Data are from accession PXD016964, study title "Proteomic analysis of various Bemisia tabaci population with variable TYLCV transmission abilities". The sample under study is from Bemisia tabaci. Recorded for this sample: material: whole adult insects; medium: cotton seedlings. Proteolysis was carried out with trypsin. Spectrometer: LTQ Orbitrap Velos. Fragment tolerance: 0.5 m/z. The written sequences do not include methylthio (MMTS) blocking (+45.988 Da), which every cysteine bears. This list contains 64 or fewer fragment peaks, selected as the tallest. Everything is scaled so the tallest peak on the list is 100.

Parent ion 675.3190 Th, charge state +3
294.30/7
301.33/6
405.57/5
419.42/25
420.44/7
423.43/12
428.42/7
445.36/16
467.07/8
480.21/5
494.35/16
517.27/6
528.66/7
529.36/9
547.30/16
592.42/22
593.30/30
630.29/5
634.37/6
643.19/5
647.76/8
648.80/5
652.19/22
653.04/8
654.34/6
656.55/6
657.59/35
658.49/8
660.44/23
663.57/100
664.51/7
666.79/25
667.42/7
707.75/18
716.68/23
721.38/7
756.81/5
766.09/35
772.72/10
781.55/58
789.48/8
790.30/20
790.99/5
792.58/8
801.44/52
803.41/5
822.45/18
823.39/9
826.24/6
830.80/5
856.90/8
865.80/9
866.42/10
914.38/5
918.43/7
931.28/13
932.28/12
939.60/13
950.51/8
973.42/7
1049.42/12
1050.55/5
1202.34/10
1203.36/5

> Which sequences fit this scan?
SGSNVFSM[+15.9949]FTQTQVAEFK
ID confidence: confident

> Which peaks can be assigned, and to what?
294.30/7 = y(2)
301.33/6 = n/a
405.57/5 = n/a
419.42/25 = n/a
420.44/7 = n/a
423.43/12 = y(3)
428.42/7 = n/a
445.36/16 = b(5)
467.07/8 = n/a
480.21/5 = n/a
494.35/16 = y(4)
517.27/6 = n/a
528.66/7 = n/a
529.36/9 = n/a
547.30/16 = n/a
592.42/22 = b(6)
593.30/30 = y(5)
630.29/5 = n/a
634.37/6 = n/a
643.19/5 = n/a
647.76/8 = n/a
648.80/5 = n/a
652.19/22 = b(12)²⁺
653.04/8 = n/a
654.34/6 = n/a
656.55/6 = n/a
657.59/35 = n/a
658.49/8 = n/a
660.44/23 = n/a
663.57/100 = n/a
664.51/7 = n/a
666.79/25 = n/a
667.42/7 = n/a
707.75/18 = n/a
716.68/23 = b(13)²⁺ or y(12)²⁺
721.38/7 = y(6)
756.81/5 = n/a
766.09/35 = b(14)²⁺
772.72/10 = n/a
781.55/58 = y(13)-H2O²⁺
789.48/8 = n/a
790.30/20 = y(13)²⁺
790.99/5 = n/a
792.58/8 = b(15)-H2O²⁺
801.44/52 = b(15)²⁺
803.41/5 = n/a
822.45/18 = y(7)
823.39/9 = y(7)+i
826.24/6 = b(8)
830.80/5 = n/a
856.90/8 = n/a
865.80/9 = b(16)²⁺
866.42/10 = n/a
914.38/5 = n/a
918.43/7 = n/a
931.28/13 = n/a
932.28/12 = n/a
939.60/13 = b(17)²⁺
950.51/8 = y(8)
973.42/7 = b(9)
1049.42/12 = n/a
1050.55/5 = n/a
1202.34/10 = n/a
1203.36/5 = n/a

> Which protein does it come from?
EF-hand domain-containing protein (BEMITA_LOCUS13021, A0A9P0FA61), residues 51 to 68.

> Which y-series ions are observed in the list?
y2, y3, y4, y5, y6, y7, y8 and y13.